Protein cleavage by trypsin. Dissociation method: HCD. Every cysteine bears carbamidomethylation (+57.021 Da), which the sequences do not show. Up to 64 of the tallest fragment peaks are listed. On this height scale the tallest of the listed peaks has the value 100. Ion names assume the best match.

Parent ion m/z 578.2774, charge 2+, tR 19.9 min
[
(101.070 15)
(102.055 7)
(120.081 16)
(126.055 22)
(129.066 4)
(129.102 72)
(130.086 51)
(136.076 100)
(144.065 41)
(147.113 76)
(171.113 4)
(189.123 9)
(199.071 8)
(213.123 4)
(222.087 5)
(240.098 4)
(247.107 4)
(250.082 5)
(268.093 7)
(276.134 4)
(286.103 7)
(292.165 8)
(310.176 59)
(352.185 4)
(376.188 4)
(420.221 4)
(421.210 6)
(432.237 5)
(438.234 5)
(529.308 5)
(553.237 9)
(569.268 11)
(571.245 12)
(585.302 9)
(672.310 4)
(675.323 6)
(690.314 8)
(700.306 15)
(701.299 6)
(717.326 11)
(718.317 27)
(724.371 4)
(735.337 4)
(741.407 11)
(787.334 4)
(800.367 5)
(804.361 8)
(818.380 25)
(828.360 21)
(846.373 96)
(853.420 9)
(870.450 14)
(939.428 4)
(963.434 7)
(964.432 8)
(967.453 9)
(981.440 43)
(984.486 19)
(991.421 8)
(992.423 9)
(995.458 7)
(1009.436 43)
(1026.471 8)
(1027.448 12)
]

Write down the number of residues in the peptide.
Number of residues: 8.

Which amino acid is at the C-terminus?
K, that is, lysine.

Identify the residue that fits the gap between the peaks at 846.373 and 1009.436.
Between the peaks lies a gap of 163.063, matching tyrosine (Y), for which the residue mass is 163.063.

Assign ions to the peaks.
y1 +K (147.113) | y2 +Y (310.176) | y3 +Q (438.234) | y4 +F (585.302) | y5 +R (741.407) | y6 +E (870.450) | y7 +N (984.486) | b2 +[Acetyl]-EN (286.103) | b4 +ER (571.245) | b5 +F (718.317) | b6 +Q (846.373) | b7 +Y (1009.436) | y1-H2O (129.102) | y1-NH3 (130.086) | y2-H2O (292.165) | y3-H2O (420.221) | y3-NH3 (421.210) | y5-NH3 (724.371) | y6-NH3 (853.420) | y7-NH3 (967.453) | b2-H2O (268.093) | b4-H2O (553.237) | b5-H2O (700.306) | b6-H2O (828.360) | b7-H2O (991.421) | a1 (144.065) | a6 (818.380) | a7 (981.440) | prec-H2O^2 (569.268) | internal-FQ (276.134) | internal-RFQ (432.237) | imm. Q (101.070) | imm. E (102.055) | imm. F (120.081) | imm. Y (136.076) | b7-H2O isotope (992.423)

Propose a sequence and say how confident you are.
#1 [Acetyl]-ENERFQYK | secure

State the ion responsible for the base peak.
It is imm. Y at m/z 136.076: the immonium ion of tyrosine.